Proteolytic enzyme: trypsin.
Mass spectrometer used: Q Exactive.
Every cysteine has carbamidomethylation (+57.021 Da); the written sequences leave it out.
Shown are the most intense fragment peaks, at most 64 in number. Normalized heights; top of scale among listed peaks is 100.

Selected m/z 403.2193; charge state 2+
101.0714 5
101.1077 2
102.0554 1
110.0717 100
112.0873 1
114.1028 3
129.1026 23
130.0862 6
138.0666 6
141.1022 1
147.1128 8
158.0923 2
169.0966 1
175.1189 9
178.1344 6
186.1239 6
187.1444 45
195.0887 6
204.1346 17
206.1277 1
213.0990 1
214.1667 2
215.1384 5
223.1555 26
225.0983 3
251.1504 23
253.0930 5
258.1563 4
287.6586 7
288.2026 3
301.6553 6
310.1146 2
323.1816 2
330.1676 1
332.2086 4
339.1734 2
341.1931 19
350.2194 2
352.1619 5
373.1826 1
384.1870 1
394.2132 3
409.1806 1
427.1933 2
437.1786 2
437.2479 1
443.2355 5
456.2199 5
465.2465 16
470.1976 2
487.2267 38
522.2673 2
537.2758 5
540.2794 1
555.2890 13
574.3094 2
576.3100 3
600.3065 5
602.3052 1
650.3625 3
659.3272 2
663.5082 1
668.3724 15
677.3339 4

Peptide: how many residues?
Length: 7 residues.

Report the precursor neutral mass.
804.424 Da, from (m/z − 1.00728) × 2.

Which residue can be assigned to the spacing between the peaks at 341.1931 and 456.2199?
Taking the difference yields 115.0268, in agreement with aspartate (D), residue mass 115.0269.

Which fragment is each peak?
147.1128 y1 | 204.1346 y2 | 341.1931 y3 | 456.2199 y4 | 555.2890 y5 | 668.3724 y6 | 251.1504 b2 | 350.2194 b3 | 465.2465 b4 | 602.3052 b5 | 301.6553 b5^2 | 659.3272 b6 | 330.1676 b6^2 | 129.1026 y1-H2O | 130.0862 y1-NH3 | 186.1239 y2-H2O | 323.1816 y3-H2O | 537.2758 y5-H2O | 650.3625 y6-H2O | 332.2086 b3-H2O | 223.1555 a2 | 437.2479 a4 | 574.3094 a5 | 394.2132 precursor-H2O^2 | 195.0887 int. HG | 225.0983 int. DH-CO | 253.0930 int. DH | 310.1146 int. DHG | 352.1619 int. VDH | 409.1806 int. VDHG | 101.1077 K immonium | 110.0717 H immonium

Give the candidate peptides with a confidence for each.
{"HLVDHGK": "almost certain, 99%"}

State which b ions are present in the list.
b2, b3, b4, b5 and b6.

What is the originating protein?
ATP-dependent zinc metalloprotease FtsH (ftsH, A0A9Q3LMN2), residues 599 to 605.